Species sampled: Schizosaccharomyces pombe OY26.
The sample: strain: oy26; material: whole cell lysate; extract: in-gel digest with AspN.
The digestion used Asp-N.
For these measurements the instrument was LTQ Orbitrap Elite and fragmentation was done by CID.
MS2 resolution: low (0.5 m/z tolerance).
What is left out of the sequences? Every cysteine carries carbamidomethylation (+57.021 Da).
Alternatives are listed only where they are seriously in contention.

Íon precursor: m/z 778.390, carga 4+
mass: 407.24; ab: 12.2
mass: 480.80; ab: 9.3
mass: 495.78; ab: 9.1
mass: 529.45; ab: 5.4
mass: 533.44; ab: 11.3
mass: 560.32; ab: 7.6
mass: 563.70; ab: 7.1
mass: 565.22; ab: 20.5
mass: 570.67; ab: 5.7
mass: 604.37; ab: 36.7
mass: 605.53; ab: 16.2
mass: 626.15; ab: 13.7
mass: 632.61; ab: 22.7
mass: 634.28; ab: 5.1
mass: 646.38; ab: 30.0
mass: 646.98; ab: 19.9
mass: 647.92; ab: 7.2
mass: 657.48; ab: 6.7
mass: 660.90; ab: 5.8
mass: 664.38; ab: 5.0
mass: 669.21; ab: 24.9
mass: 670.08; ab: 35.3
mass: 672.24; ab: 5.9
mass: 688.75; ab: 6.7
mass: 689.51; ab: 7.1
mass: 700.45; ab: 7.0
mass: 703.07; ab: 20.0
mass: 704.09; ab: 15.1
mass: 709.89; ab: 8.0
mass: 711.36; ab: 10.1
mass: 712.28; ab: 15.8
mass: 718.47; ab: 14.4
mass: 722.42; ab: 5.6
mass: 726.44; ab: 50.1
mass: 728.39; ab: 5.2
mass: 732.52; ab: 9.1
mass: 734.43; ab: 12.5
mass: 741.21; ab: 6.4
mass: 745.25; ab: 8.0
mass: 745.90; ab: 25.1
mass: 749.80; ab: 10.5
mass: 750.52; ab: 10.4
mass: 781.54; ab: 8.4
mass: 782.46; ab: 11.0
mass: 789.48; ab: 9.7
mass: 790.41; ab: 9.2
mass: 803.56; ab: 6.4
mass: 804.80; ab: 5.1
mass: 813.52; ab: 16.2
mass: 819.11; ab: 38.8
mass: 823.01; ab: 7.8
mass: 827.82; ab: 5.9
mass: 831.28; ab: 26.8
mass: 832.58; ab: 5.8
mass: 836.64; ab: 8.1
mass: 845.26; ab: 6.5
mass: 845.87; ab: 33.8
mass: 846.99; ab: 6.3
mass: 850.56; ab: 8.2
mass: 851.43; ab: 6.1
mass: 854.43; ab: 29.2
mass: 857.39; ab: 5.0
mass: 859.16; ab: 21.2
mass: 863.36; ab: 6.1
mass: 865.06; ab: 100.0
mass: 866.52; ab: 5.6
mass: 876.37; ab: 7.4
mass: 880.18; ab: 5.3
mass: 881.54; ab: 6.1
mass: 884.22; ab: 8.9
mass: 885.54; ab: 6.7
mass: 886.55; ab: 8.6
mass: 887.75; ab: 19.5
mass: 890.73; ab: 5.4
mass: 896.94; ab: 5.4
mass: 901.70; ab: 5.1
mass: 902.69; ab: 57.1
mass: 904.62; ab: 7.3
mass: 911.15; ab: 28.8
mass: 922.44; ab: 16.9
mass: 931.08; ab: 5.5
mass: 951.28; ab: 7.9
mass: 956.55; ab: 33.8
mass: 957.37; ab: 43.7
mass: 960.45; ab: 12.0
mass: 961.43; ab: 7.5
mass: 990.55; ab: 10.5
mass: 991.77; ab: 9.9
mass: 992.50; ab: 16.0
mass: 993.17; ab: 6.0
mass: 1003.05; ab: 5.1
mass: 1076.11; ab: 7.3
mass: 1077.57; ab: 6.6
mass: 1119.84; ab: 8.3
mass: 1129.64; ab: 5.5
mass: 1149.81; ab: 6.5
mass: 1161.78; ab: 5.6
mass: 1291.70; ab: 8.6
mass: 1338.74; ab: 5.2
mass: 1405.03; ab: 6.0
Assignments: y5 = 533.44, y6 +A = 604.37, y7 +K = 732.52, y8 +G = 789.48, y10 +SN = 990.55, y10++ = 495.78, y13++ +SME = 669.21, y18++ = 992.50, y20++ +PA = 1076.11, y21++ +F = 1149.81, y22+++ +R = 819.11, y25+++ +YLH = 956.55, b5 = 657.48, b6 +R = 813.52, b7 +F = 960.45, b7++ = 480.80, b10 +PAY = 1291.70, b10++ = 646.38, b11++ +L = 703.07, b13++ +QQ = 831.28, b14++ +L = 887.75, b15++ +S = 931.08, b19++ = 1161.78, b21+++ +GK = 836.64, y9-H2O = 885.54, y9-NH3 = 886.55, b3 or b6++ = 407.24, y6 isotope = 605.53, b7 isotope = 961.43
Proposed peptide: DQYLHRFPAYLQQLSMESNGKAITRSG, 99%
Mods: none; Monoisotopic mass: 3109.5404 Da; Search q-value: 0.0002; Protein's organism: Schizosaccharomyces pombe; Neutral mass: 3109.531 Da; Residues the ladder does not order: D1-Q2, Y3-H5, P8-A9, M16-E17, S18-N19, I23-G27